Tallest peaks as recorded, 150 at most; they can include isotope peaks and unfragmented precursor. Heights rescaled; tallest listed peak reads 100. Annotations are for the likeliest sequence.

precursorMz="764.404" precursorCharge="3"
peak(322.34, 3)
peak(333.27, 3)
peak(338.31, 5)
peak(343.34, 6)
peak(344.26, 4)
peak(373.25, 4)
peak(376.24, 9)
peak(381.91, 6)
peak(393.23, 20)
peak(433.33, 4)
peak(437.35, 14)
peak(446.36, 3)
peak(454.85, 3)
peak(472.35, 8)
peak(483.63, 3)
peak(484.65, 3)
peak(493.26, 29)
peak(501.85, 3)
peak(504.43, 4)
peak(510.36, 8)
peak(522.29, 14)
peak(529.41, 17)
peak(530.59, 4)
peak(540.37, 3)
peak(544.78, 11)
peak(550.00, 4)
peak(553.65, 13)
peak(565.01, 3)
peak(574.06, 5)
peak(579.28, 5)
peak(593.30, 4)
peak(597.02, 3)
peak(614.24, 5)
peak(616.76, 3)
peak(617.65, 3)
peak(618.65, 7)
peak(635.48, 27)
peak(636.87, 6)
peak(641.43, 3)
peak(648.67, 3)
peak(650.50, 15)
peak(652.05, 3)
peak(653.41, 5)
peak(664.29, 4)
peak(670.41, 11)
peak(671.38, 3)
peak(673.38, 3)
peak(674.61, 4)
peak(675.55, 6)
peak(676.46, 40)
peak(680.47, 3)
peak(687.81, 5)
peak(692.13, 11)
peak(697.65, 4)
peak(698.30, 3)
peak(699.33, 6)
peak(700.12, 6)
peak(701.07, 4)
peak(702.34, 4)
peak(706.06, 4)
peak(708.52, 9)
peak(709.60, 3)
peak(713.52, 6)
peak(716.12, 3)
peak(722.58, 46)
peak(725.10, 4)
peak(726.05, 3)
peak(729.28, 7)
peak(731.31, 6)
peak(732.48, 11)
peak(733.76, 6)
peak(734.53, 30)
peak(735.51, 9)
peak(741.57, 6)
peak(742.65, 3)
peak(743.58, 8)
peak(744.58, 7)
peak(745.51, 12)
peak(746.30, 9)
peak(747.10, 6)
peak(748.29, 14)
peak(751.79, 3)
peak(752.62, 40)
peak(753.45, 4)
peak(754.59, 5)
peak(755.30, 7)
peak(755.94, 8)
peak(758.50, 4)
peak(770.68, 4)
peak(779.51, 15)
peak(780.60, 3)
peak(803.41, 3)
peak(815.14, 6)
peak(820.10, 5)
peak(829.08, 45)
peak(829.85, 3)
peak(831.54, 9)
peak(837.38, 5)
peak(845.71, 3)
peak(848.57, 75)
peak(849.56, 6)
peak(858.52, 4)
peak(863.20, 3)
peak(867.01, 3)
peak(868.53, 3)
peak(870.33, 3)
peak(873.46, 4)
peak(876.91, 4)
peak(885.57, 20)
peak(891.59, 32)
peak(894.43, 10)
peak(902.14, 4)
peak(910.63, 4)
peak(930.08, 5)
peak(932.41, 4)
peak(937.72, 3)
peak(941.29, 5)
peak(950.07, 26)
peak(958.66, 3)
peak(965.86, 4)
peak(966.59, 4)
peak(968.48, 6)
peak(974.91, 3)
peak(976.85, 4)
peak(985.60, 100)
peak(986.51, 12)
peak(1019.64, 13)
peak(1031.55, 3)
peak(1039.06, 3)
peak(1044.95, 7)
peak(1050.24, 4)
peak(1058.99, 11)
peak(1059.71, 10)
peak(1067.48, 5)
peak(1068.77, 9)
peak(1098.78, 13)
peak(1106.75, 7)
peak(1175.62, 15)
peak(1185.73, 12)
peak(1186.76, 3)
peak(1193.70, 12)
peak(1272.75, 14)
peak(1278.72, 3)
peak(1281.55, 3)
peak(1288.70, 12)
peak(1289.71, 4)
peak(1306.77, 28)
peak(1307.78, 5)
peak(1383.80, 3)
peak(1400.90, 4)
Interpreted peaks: 322.34 -> y2 +FR; 393.23 -> y3 +A; 522.29 -> y4 +E; 635.48 -> y5 +L; 734.53 -> y6 +V; 848.57 -> y7 +N; 985.60 -> y8 +H; 493.26 -> y8++; 1098.78 -> y9 +I; 1185.73 -> y10 +S; 1272.75 -> y11 +S; 1400.90 -> y12 +Q; 650.50 -> y17+++; 343.34 -> b1 +(+229.16)-L; 472.35 -> b2 +E; 529.41 -> b3 +G; 676.46 -> b4 +F; 891.59 -> b6 +SQ; 1019.64 -> b7 +Q; 1106.75 -> b8 +S; 1193.70 -> b9 +S; 1306.77 -> b10 +I; 722.58 -> b11++ +H; 779.51 -> b12++ +N; 829.08 -> b13++ +V; 885.57 -> b14++ +L; 950.07 -> b15++ +E; 1058.99 -> b17++ +AF; 376.24 -> y3-NH3; 831.54 -> y7-NH3; 692.13 -> y12-H2O++; 745.51 -> b5-H2O; 530.59 -> b3 isotope; 735.51 -> y6 isotope; 849.56 -> y7 isotope; 986.51 -> y8 isotope; 1186.76 -> y10 isotope; 1307.78 -> b10 isotope
Rank 1: (+229.16)-LEGFSQQSSIHNVLEAFR
Confidence: secure, 99%
Close rivals: none
Molecular formula: C99[13C]4H160N27[15N]O31
Backbone bonds with an ion: 16 of 17
Organism: Homo sapiens

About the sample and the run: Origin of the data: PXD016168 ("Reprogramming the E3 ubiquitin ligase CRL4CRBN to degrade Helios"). organism=Homo sapiens. Experimental condition: run type: fraction series; strain: Jurkat; material: cells; health: T-cell acute lymphoblastic leukemia cell line; time: 4 hours; tmt channels: vehicle (DMSO) x3, ALV1 1 µM, ALV2 1 µM; fraction: 18. enzyme=trypsin. MS2 spectra: CID, acquired on Orbitrap Fusion Lumos. MS2 resolution: low (0.5 m/z tolerance).